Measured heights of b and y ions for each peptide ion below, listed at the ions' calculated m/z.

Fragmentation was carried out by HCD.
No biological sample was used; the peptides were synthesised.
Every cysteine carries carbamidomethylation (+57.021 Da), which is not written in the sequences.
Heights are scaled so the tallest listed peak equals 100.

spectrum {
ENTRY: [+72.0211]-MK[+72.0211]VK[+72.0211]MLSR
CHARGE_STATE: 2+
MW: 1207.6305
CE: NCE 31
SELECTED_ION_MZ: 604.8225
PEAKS
175.119		25.10 <y1>
204.069		14.17 <b1>
262.151		38.96 <y2>
352.188		0.51 <b4 2+>
353.699		6.88 <y5 2+>
375.235		28.44 <y3>
403.234		4.65 <y6 2+>
404.185		64.31 <b2>
417.709		0.41 <b5 2+>
503.253		22.47 <b3>
506.276		42.87 <y4>
703.370		14.86 <b4>
706.392		100.00 <y5>
805.460		91.02 <y6>
834.410		4.28 <b5>
947.494		2.46 <b6>
1005.576		24.17 <y7>
1034.526		0.48 <b7>
}

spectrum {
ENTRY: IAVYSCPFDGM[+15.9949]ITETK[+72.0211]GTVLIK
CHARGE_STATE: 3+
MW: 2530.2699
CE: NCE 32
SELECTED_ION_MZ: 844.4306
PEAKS
147.113		71.58 <y1>
185.128		100.00 <b2>
260.197		12.29 <y2>
284.197		15.15 <b3>
373.281		7.39 <y3>
447.260		11.66 <b4>
472.349		12.95 <y4>
534.292		4.70 <b5>
573.397		3.98 <y5>
630.419		44.17 <y6>
791.376		13.01 <b7>
830.535		16.94 <y7>
919.484		5.03 <y16 2+>
931.582		53.96 <y8>
1060.625		27.91 <y9>
1110.492		13.01 <b10>
1161.672		49.54 <y10>
1274.757		12.32 <y11>
1593.840		1.78 <y14>
}

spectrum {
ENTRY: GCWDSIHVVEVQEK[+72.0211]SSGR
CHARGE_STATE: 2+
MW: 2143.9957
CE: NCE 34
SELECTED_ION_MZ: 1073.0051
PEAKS
175.119		10.00 <y1>
232.140		3.60 <y2>
319.172		6.40 <y3>
404.139		2.04 <b3>
406.204		12.01 <y4>
519.166		5.39 <b4>
606.321		16.70 <y5>
641.798		2.11 <b11 2+>
713.868		16.83 <y12 2+>
735.363		10.21 <y6>
863.422		20.85 <y7>
962.490		27.69 <y8>
964.479		4.00 <y16 2+>
1091.533		41.99 <y9>
1190.601		100.00 <y10>
1289.670		60.99 <y11>
1426.729		65.09 <y12>
1539.812		4.50 <y13>
1626.845		3.63 <y14>
1741.871		5.00 <y15>
}

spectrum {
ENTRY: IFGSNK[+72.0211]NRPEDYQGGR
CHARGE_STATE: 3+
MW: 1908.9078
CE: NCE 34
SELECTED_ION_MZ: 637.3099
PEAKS
175.119		12.73 <y1>
261.160		5.85 <b2>
289.162		1.85 <y3>
318.181		1.69 <b3>
417.211		2.12 <b7 2+>
417.220		2.12 <y4>
539.257		2.90 <y9 2+>
580.284		20.34 <y5>
596.279		7.24 <y10 2+>
695.311		3.81 <y6>
696.337		5.66 <y11 2+>
753.358		6.27 <y12 2+>
796.874		10.77 <y13 2+>
824.353		0.73 <y7>
825.385		100.00 <y14 2+>
898.919		45.65 <y15 2+>
921.406		10.00 <y8>
}

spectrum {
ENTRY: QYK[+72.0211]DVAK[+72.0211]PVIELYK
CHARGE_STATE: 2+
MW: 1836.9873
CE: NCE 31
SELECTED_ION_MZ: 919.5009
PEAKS
147.113		19.40 <y1>
292.129		19.24 <b2>
310.176		33.33 <y2>
423.260		22.36 <y3>
431.258		1.89 <y7 2+>
489.251		5.48 <b7 2+>
492.245		23.23 <b3>
531.316		3.65 <y8 2+>
552.303		21.85 <y4>
607.272		11.87 <b4>
643.853		1.74 <b10 2+>
665.387		26.29 <y5>
706.341		2.11 <b5>
764.455		2.36 <y6>
773.940		0.72 <y12 2+>
861.508		100.00 <y7>
977.494		4.63 <b7>
1061.624		25.37 <y8>
1132.661		30.32 <y9>
1173.615		2.95 <b9>
1231.730		6.35 <y10>
1346.757		17.48 <y11>
1546.873		3.29 <y12>
}

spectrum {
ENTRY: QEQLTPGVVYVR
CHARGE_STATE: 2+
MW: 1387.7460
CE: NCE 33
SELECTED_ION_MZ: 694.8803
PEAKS
175.119		12.02 <y1>
258.108		10.58 <b2>
274.187		1.78 <y2>
386.167		11.00 <b3>
395.235		5.78 <y7 2+>
437.251		4.99 <y3>
445.758		1.29 <y8 2+>
499.251		1.77 <b4>
536.319		6.46 <y4>
600.299		0.53 <b5>
635.388		1.72 <y5>
692.409		6.24 <y6>
789.462		100.00 <y7>
890.509		35.86 <y8>
1003.594		22.94 <y9>
1131.652		19.48 <y10>
1260.695		2.64 <y11>
}

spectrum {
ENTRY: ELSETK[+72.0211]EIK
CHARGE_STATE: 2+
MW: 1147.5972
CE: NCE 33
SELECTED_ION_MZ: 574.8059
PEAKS
147.113		29.83 <y1>
243.134		66.94 <b2>
260.197		51.51 <y2>
330.166		3.45 <b3>
389.239		6.38 <y3>
690.403		1.66 <y5>
760.372		1.70 <b6>
906.478		100.00 <y7>
1019.562		2.00 <y8>
}